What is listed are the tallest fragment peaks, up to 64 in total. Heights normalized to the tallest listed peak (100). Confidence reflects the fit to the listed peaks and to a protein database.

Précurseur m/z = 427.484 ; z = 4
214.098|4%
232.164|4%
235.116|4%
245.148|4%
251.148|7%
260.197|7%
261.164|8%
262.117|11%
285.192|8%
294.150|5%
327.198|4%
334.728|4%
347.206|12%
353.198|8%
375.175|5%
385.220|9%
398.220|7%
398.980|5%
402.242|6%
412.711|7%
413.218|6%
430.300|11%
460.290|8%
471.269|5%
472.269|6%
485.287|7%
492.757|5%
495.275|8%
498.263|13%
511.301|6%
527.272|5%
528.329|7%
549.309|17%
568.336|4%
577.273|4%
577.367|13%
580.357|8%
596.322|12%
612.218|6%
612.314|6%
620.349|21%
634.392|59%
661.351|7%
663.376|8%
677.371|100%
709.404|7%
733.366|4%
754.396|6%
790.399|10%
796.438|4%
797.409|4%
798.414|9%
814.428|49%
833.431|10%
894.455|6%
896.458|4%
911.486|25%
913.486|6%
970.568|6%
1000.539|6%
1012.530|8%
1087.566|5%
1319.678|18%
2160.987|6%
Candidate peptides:
1. SPLHFLTPHGAFQVR (0.99)
Modifications: none; Chemical formula: C80H119N23O19; Theoretical neutral mass: 1705.9053 Da; Share of listed intensity explained: 41%; Bonds covered: 7 of 14; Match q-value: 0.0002; Protein: RNA ligase 1 (Rlig1, Q8BHN7); Location: 213-227; Organism: Mus musculus; Neutral mass: 1705.907 Da
Explained peaks:
- 385.220: y3-NH3
- 398.220: int LHF
- 402.242: y3
- 511.301: int LHFL
- 549.309: y4
- 620.349: y5
- 677.371: y6
- 709.404: int PLHFLT
- 796.438: b7
- 797.409: y7-NH3
- 814.428: y7
- 894.455: y8-NH3
- 911.486: y8
- 1012.530: y9
- 1087.566: b10

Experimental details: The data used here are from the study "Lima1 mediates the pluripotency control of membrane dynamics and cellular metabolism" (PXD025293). Origin (species): Mus musculus. Sample details: treatment: proximity-dependent biotinylation of Lima1 interactors; extract: anti-biotin antibody enrichment of biotinylated peptides. Enzyme used for proteolysis: trypsin. Instrument of acquisition: timsTOF Pro. Note that fragments of known charge are reported as if singly charged.